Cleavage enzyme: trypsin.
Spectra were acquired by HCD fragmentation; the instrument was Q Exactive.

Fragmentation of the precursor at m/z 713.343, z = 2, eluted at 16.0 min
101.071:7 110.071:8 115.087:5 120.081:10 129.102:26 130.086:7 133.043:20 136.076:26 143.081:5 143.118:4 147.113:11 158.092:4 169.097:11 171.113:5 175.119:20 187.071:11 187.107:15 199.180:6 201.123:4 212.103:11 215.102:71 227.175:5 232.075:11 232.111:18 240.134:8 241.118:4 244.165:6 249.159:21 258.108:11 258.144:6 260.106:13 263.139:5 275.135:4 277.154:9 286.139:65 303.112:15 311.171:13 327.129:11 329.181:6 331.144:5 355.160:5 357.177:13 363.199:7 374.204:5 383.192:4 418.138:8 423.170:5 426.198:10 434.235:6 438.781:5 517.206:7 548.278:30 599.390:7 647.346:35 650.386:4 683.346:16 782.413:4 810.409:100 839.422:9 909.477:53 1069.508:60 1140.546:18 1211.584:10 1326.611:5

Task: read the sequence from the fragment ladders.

In neutral form, the 2+ precursor at m/z 713.343 has a mass of 1424.671 Da.

y fragments, read from the C-terminus, starting with one water and one proton (19.018):
y1 175.119: +156.101 = R
y3 363.199: +188.080 = possibly G + M, or S + T
y4 434.235: +71.036 = A
y5 548.278: +114.043 = N
y6 647.346: +99.068 = V
y7 810.409: +163.063 = Y
y8 909.477: +99.068 = V
y9 1069.508: +160.031 = C(+57.02)
y10 1140.546: +71.038 = A
y11 1211.584: +71.038 = A
y12 1326.611: +115.027 = D
Subtract the last y ion from the whole peptide (MH+): 99.07 = V

b ladder, read from the N-terminal end, beginning with a proton (1.007):
b2 215.102: +214.095 = possibly D + V
b3 286.139: +71.037 = A
b4 357.177: +71.038 = A
b5 517.206: +160.029 = C(+57.02)

Sequence with mass gaps: VDAAC[Carbamidomethyl]VYVNA<188.080>R.

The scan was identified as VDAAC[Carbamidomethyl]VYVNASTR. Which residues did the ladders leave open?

188.080: ST, 188.080 by calculation
Calculated mass 1424.672 Da; observed 1424.671 Da.

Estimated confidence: 99%
Peak annotations: 115.087 -> int. AA-28, 133.043 -> Imm-C(cam), 136.076 -> Imm-Y, 143.081 -> int. AA, 158.092 -> y1-17, 175.119 -> y1, 187.071 -> int. DA, 187.107 -> a2, 215.102 -> b2, 232.075 -> int. AC[Carbamidomethyl], 232.111 -> int. C[Carbamidomethyl]V-28, 258.108 -> int. DAA, 258.144 -> a3, 260.106 -> int. C[Carbamidomethyl]V, 263.139 -> int. VY, 286.139 -> b3, 303.112 -> int. AAC[Carbamidomethyl], 329.181 -> a4, 331.144 -> int. AC[Carbamidomethyl]V, 357.177 -> b4, 363.199 -> y3, 418.138 -> int. DAAC[Carbamidomethyl], 423.170 -> int. C[Carbamidomethyl]VY, 434.235 -> y4, 517.206 -> b5, 548.278 -> y5, 647.346 -> y6, 810.409 -> y7, 909.477 -> y8, 1069.508 -> y9, 1140.546 -> y10, 1211.584 -> y11, 1326.611 -> y12